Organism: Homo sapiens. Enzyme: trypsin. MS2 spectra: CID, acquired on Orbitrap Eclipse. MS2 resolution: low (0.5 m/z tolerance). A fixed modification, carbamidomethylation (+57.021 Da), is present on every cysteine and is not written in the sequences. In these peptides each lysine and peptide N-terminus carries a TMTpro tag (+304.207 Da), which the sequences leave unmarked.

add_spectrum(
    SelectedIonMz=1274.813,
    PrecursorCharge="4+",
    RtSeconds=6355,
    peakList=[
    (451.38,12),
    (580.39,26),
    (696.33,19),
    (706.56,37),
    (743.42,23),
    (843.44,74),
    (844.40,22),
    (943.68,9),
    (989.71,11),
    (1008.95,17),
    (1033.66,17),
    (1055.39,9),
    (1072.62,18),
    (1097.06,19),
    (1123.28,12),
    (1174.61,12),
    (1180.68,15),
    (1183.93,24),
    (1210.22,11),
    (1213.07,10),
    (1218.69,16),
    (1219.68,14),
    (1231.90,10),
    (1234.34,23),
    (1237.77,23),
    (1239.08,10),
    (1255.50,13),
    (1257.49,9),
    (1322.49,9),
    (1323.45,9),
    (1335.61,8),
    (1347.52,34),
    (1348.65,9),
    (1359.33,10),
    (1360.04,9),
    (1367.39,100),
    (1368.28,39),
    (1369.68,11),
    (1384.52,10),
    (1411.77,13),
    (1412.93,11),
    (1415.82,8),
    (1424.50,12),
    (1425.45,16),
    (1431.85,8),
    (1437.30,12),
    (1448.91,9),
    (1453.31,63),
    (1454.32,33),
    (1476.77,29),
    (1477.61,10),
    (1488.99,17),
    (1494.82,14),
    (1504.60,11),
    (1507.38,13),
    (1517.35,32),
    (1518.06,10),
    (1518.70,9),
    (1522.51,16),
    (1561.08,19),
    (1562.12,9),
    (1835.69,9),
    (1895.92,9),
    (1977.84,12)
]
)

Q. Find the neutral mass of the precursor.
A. 5095.223 Da, from (m/z − 1.00728) × 4.

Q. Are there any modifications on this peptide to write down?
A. No reportable modification.

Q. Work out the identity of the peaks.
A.
451.38 y1
580.39 y2
696.33 b3
706.56 y9²⁺
743.42 y3
843.44 b4
844.40 b4 isotope
1008.95 y14²⁺
1055.39 b6
1072.62 y6
1123.28 y16²⁺
1180.68 y17²⁺
1218.69 b7
1219.68 b7 isotope
1347.52 b8
1348.65 b8 isotope
1367.39 y20²⁺
1411.77 y9
1412.93 y9 isotope
1415.82 y21-H2O²⁺
1453.31 y22²⁺
1476.77 b9
1477.61 b9 isotope
1488.99 y23²⁺
1517.35 y24²⁺
1561.08 y25²⁺

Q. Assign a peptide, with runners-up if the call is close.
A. {"EDFFPDYEENGTDLSGAGDPYLDDIDDEMDPEIEEAYEK": "99%"}

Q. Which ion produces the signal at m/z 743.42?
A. m/z 743.42 is identified as y3, representing the last 3 residues (YEK), charge 1+.